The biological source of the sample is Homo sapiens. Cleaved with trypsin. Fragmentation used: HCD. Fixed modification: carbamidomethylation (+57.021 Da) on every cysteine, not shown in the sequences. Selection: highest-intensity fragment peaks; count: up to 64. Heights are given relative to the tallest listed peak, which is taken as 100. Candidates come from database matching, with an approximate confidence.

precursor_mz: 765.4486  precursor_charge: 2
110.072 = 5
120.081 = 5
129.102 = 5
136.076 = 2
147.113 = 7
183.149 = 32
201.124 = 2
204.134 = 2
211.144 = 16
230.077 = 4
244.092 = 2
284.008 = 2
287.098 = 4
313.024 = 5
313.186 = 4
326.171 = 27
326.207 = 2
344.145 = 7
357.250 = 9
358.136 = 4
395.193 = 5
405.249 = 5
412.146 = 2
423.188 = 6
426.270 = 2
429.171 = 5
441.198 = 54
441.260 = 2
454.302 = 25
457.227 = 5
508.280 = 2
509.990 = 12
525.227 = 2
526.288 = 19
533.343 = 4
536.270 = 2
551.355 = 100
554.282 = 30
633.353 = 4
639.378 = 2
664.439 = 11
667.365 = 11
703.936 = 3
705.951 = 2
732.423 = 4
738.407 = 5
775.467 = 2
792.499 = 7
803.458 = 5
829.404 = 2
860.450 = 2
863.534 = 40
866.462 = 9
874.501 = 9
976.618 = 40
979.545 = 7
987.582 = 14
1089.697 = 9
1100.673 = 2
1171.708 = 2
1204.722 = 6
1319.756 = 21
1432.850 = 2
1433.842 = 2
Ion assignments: 129.102 y1-18; 147.113 y1; 183.149 a2; 211.144 b2; 313.186 internal IAQ; 326.171 b3; 344.145 internal LDD; 357.250 y3; 405.249 internal LPPP; 423.188 b4-18; 426.270 internal IIAQ; 441.198 b4; 454.302 y4; 457.227 internal LDDI; 526.288 a5; 536.270 b5-18; 551.355 y5; 554.282 b5; 664.439 y6; 667.365 b6; 738.407 b7; 775.467 y7-17; 792.499 y7; 863.534 y8; 866.462 b8; 976.618 y9; 979.545 b9; 1089.697 y10; 1204.722 y11; 1319.756 y12; 1432.850 y13; 1433.842 y13 M+1
Match: PLDDIIAQLPPPIK
Estimated confidence: very high
Mods: none | Elemental formula: C72H120N16O20 | Calculated monoisotopic mass: 1528.8865 Da | Explained intensity: 81% | Bond coverage: 12 of 13 | Source protein: U3 small nucleolar RNA-associated protein 4 homolog (UTP4, Q969X6) | Protein's organism: Homo sapiens | Neutral mass: 1528.883 Da